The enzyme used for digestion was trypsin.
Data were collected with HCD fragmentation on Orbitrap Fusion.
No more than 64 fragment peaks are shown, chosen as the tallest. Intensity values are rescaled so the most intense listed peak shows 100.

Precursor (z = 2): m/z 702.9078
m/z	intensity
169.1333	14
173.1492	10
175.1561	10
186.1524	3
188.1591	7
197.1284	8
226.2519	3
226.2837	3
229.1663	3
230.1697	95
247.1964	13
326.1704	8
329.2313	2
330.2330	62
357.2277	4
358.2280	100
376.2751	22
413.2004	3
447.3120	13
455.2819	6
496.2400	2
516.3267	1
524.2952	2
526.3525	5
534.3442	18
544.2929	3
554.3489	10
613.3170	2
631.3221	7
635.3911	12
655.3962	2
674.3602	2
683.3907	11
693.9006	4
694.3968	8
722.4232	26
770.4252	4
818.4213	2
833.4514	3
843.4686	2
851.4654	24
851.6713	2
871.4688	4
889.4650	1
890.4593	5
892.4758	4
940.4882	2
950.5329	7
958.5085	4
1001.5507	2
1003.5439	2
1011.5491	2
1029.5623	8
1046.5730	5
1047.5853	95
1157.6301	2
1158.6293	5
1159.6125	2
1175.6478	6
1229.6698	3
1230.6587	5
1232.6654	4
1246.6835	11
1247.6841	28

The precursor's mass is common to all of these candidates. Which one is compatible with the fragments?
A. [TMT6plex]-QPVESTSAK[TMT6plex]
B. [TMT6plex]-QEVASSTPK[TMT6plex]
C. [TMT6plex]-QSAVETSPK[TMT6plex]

Choice A ([TMT6plex]-QPVESTSAK[TMT6plex]).

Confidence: near certain
What each peak is: 376.2751 = y1, 447.3120 = y2, 534.3442 = y3, 635.3911 = y4, 722.4232 = y5, 851.4654 = y6, 950.5329 = y7, 1047.5853 = y8, 524.2952 = y8 2+, 358.2280 = b1, 455.2819 = b2, 554.3489 = b3, 683.3907 = b4, 770.4252 = b5, 871.4688 = b6, 958.5085 = b7, 833.4514 = y6-H2O, 940.4882 = b7-H2O, 330.2330 = a1, 526.3525 = a3, 655.3962 = a4, 693.9006 = parent-H2O 2+, 694.3968 = parent-NH3 2+, 169.1333 = int(PV-CO), 197.1284 = int(PV), 326.1704 = int(PVE), 413.2004 = int(PVES), 230.1697 = cleaved tag